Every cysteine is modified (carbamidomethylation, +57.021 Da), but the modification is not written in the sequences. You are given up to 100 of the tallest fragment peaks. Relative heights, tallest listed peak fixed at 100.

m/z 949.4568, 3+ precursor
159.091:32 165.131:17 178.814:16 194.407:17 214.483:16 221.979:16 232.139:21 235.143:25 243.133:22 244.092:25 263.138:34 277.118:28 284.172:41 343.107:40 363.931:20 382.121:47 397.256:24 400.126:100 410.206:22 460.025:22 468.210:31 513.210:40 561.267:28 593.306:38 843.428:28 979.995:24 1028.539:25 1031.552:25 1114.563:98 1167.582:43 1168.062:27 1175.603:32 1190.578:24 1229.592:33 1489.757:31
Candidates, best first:
1. [Formyl]-CGPGLFEVGSEPFYHLFDGQALLHK (possible)
Measured neutral mass: 2845.349 Da
Marked peaks:
* 284.172 = y(2)
* 397.256 = y(3)
* 1028.539 = y(9)
* 843.428 = y(14)++
* 979.995 = y(17)++
* 1167.582 = y(20)++
* 343.107 = b(3)
* 400.126 = b(4)
* 513.210 = b(5)
* 382.121 = b(4)-H2O

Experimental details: Source organism: Homo sapiens. Sample details: material: retinal pigment epithelium, organelle-enriched fraction; clinical group: no AMD (Minnesota Grading System stage 1). The protease used was trypsin. Spectra from Orbitrap Fusion Lumos.